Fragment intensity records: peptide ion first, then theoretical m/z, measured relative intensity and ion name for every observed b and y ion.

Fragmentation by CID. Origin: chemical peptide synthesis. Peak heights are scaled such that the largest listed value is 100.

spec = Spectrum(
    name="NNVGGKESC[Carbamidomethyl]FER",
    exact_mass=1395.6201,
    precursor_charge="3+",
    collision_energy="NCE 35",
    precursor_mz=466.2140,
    masses=[535.240,584.774,328.162,229.093,506.729,451.230,385.183,641.796,611.261,349.650,350.175,306.134,304.162,478.219,393.691,698.293,699.342,175.119,414.171,442.204,226.119,827.335,285.653,547.240,786.374,946.405,1012.452],
    heights=[100,49,21,16,8,5,2,2,2,1,1,1,1,1,1,1,1,1,1,1,1,1,1,1,1,1,1],
    ann=["y9++","y10++","b3","b2","y8++","y3","b4","y11++","y4","y5++","b7++","y4++","y2","y7++","b8++","y5","b7","y1","y6++","b5","y3++","y6","b6++","b10++","b8","b9","y8"]
)

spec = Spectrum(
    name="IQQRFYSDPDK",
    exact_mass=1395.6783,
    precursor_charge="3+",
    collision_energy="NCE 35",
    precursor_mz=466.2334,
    masses=[578.275,519.754,359.193,642.304,242.150,561.251,418.724,625.794,514.246,724.315,147.113,370.208,526.310,673.378,568.280,337.193,871.383,1038.500,263.658,362.661,436.195,281.129,262.140,474.219,923.473,836.441,462.240,237.613,1027.484,180.100],
    heights=[100,65,54,39,15,14,8,7,5,4,3,3,2,2,2,2,2,2,1,1,1,1,1,1,1,1,1,1,1,1],
    ann=["y9++","b8++","y3","y10++","b2","y5","b6++","b10++","y8++","y6","y1","b3","b4","b5","b9++","b5++","y7","b8","b4++","y6++","y7++","y5++","y2","y4","b7","b6","b7++","y4++","y8","y3++"]
)

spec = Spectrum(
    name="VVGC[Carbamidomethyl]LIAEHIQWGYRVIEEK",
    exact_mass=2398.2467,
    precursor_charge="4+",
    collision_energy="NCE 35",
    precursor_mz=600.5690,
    masses=[767.400,586.637,624.332,199.144,879.452,935.994,936.515,276.155,992.536,258.489,710.883,843.934,529.280,654.341,519.944,779.412,416.196,993.536,642.364,590.311,713.401,813.909,703.866,256.166,842.444,490.255,546.797,387.229,617.350,393.877,468.761,497.272,941.493,751.721,610.826,474.258,436.563,773.452,405.198,1101.062,979.503,1092.587,891.959,309.179,1072.552,594.975,203.103,1127.078],
    heights=[100,50,43,42,36,24,24,17,15,10,8,8,7,7,7,7,6,6,6,5,5,4,3,3,3,3,3,2,2,2,2,2,1,1,1,1,1,1,1,1,1,1,1,1,1,1,1,1],
    ann=["y19+++","y14+++","y15+++","b2","y14++","y15++","y7","y2","y16++","y6+++","y11++","y13++","b5","y10++","y12+++","y12++","b4","y8","b6","y9++","b7","b14++","b12++","b3","b8","b9++","b10++","y6++","y5","y9+++","y7++","y8++","b16++","b19+++","b11++","y11+++","y10+++","y6","y3","y18++","b9","b10","b15++","y5++","y17++","b15+++","y3++","b19++"]
)

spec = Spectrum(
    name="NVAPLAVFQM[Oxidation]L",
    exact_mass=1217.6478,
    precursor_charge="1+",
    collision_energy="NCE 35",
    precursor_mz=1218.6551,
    masses=[934.507,1005.544,1087.560,665.398,940.525,812.466,554.264,724.370,653.333,566.330,407.196,1104.612,495.293,837.454,382.208],
    heights=[100,51,35,23,16,13,12,10,10,5,3,2,1,1,1],
    ann=["y8","y9","b10","b7","b9","b8","y4","y6","y5","b6","y3","y10","b5","y7","b4"]
)

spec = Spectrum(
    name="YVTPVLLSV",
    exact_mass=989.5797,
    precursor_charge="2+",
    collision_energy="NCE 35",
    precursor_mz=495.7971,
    masses=[786.476,673.392,205.118,318.202,560.308,627.408,873.508,431.286,364.187,728.455,263.139,530.355,461.239,827.524],
    heights=[100,81,49,46,27,25,24,23,17,6,5,1,1,1],
    ann=["b7","b6","y2","y3","b5","y6","b8","y4","b3","y7","b2","y5","b4","y8"]
)

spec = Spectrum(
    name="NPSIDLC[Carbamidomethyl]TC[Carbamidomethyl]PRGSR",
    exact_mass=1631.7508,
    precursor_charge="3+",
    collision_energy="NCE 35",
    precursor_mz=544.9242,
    masses=[611.277,667.819,711.335,497.221,527.246,553.763,417.206,366.682,212.103,759.861,412.219,286.667,299.135,175.119,572.326,640.330,686.311,475.274,732.357,901.408,319.172,800.361,262.151,729.827,657.800,1061.439],
    heights=[100,76,58,42,24,22,11,10,10,7,3,3,2,2,2,1,1,1,1,1,1,1,1,1,1,1],
    ann=["y10++","y11++","y12++","y8++","b5","y9++","y7++","y6++","b2","y13++","b4","y5++","b3","y1","y5","b6","b12++","y4","y6","b8","y3","b7","y2","b13++","b11++","b9"]
)

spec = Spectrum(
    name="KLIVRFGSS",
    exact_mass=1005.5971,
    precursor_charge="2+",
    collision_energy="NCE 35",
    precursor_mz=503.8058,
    masses=[765.425,878.509,652.341,451.285,553.273,242.186,454.339,355.270,610.440,407.769,397.172,379.258,814.530,901.562,383.216,193.082,757.508,277.140,305.724,250.103],
    heights=[100,83,38,22,14,7,7,6,6,3,3,3,3,2,2,2,1,1,1,1],
    ann=["y7","y8","y6","b8++","y5","b2","b4","b3","b5","b7++","y4","b6++","b7","b8","y7++","y2","b6","y5++","b5++","y3"]
)